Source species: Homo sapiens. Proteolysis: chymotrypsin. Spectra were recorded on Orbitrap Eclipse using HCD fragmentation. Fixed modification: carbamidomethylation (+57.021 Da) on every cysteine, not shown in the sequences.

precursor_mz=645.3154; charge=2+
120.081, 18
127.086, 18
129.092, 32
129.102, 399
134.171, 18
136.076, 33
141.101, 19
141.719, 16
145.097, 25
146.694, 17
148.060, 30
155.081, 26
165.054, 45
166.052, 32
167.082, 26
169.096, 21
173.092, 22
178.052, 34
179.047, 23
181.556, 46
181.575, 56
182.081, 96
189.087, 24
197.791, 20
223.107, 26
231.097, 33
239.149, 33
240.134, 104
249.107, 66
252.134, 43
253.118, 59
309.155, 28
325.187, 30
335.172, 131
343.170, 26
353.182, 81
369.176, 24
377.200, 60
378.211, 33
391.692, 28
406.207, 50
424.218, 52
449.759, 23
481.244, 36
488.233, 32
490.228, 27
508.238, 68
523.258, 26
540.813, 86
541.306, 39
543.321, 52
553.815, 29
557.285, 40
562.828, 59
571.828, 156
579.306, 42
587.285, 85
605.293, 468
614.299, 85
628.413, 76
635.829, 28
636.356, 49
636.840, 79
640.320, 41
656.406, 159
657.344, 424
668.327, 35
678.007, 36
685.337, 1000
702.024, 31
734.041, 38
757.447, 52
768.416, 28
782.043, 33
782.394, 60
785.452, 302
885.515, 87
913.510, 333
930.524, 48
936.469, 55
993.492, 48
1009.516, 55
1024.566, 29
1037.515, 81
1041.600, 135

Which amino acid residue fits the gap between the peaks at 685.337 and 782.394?
The observed gap, 97.057, agrees with the residue mass of proline (P), 97.053.

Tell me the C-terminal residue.
It is tyrosine (Y).

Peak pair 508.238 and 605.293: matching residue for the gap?
The residue matching the gap of 97.055 is proline (P), residue mass 97.053.

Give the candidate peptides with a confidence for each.
RNTNAGAPPGTAY, probability 99%

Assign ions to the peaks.
136.076  imm. Y
182.081  y1
252.134  int. PPG
253.118  y2
343.170  b7²⁺
353.182  int. PPGT
391.692  b8²⁺
424.218  int. PPGTA
490.228  y5-H2O
508.238  y5
557.285  b5
587.285  y6-H2O
605.293  y6
614.299  b6
657.344  a7
685.337  b7
782.394  b8
936.469  b10
1009.516  a11
1037.515  b11

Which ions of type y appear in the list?
y1, y2, y5 and y6.

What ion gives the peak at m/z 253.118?
The annotation at m/z 253.118 is y2, which stands for the last 2 residues (AY), charge 1+.

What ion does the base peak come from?
The peak at m/z 685.337 comes from b7, that is, the first 7 residues (RNTNAGA), charge 1+.